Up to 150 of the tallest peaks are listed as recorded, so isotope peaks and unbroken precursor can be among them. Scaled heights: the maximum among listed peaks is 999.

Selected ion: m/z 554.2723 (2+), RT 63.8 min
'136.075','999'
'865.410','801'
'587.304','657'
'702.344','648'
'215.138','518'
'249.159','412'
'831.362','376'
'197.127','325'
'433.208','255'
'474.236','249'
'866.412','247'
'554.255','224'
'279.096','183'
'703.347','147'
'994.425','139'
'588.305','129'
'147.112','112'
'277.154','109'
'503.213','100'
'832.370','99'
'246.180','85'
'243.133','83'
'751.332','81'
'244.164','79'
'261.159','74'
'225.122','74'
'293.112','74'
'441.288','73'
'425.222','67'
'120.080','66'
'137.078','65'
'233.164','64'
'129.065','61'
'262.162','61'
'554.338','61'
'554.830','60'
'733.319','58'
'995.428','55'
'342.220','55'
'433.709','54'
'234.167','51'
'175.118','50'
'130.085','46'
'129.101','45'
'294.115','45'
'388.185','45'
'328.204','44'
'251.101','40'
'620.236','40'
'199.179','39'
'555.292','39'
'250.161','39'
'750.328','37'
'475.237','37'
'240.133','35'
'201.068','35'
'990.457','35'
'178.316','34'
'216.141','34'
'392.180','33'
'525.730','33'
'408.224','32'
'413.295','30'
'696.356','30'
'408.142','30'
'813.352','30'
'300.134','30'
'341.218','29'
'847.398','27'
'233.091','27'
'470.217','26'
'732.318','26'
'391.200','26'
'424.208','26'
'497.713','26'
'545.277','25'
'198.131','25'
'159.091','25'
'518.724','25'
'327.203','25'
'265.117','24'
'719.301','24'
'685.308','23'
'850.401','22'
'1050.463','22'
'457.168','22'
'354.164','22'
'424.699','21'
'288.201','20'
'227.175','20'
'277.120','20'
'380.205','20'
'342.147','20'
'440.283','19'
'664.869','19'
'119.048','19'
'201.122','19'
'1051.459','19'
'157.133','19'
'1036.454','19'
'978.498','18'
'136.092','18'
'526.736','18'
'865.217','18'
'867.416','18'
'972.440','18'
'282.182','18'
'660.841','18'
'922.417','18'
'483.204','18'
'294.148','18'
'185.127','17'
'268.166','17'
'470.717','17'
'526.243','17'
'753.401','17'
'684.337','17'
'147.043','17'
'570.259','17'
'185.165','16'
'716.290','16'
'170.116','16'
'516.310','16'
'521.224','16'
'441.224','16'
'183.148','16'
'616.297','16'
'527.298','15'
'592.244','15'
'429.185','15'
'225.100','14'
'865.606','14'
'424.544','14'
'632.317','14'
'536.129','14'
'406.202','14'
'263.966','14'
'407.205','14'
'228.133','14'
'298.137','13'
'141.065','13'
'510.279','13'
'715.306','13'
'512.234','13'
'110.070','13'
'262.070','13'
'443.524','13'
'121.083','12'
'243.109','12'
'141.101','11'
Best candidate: EIYDLC(+125.05)VK (99%)
Precursor mass error: -1.6 ppm; Bonds covered: 7 of 7; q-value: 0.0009; Order not fixed by the main ion series: none
Peaks accounted for: y1-H2O 129.10 | y1-NH3 130.09 | imm. Y 136.08 | imm. Y 13C 137.08 | y1 147.11 | a2 215.14 | a2 13C 216.14 | b2-H2O 225.12 | b2 243.13 | y2 246.18 | internal IY-CO 249.16 | internal IY-CO 13C 250.16 | internal YD-CO 251.10 | internal IY 277.15 | internal YD 279.10 | internal LC(+125.05) 342.15 | b3-H2O 388.19 | internal IYD 392.18 | y6-NH3++ 424.70 | y6++ 433.21 | y6++ 13C 433.71 | y3 474.24 | y3 13C 475.24 | b4-H2O 503.21 | b4 521.22 | b5-H2O 616.30 | internal YDLC(+125.05) 620.24 | y5-H2O 684.34 | y5 702.34 | y5 13C 703.35 | y6-H2O 847.40 | y6 865.41 | y6 13C 866.41 | y6 13C2 867.42 | y7 978.50

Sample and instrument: Species listed for the study: Yarrowia lipolytica and Rhodotorula toruloides. Peptides were generated by digestion with trypsin. Fragmentation method: HCD.